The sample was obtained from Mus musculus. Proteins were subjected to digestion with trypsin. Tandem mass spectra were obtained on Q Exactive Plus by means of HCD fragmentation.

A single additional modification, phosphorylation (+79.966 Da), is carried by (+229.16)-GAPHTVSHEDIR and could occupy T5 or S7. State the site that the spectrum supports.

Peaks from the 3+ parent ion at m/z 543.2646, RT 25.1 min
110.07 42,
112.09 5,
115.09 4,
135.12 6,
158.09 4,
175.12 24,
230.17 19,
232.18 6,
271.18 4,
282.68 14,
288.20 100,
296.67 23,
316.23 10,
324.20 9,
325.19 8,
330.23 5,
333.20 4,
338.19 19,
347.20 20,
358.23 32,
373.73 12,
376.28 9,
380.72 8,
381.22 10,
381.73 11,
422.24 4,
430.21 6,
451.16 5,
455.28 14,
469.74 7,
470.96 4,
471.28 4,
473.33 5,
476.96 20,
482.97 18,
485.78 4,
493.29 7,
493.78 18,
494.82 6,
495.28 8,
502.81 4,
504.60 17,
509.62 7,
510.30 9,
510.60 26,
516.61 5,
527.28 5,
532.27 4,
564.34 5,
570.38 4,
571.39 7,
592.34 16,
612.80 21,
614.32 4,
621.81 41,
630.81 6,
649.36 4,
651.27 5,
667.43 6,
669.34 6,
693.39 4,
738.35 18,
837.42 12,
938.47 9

For b5++ at 347.20 and b5 at 693.39, S7 gives a match and placement on T5 gives none. So it is S7: (+229.16)-GAPHTVS(+79.97)HEDIR.

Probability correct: 99%
Peak labels: 288.20 -> y2, 110.07 -> imm H, 621.81 -> b10-H3PO4++, 358.23 -> b2, 510.60 -> precursor-H3PO4+++, 175.12 -> y1, 296.67 -> b4++, 347.20 -> b5++, 338.19 -> b5-H2O++, 230.17 -> intact tag, 738.35 -> y6-H3PO4, 592.34 -> b4, 455.28 -> b3, 837.42 -> y7-H3PO4, 938.47 -> y8-H3PO4, 469.74 -> y8-H3PO4++, 112.09 -> imm R-NH3, 330.23 -> a2, 564.34 -> a4, 271.18 -> y2-NH3, 693.39 -> b5, 532.27 -> y4, 158.09 -> y1-NH3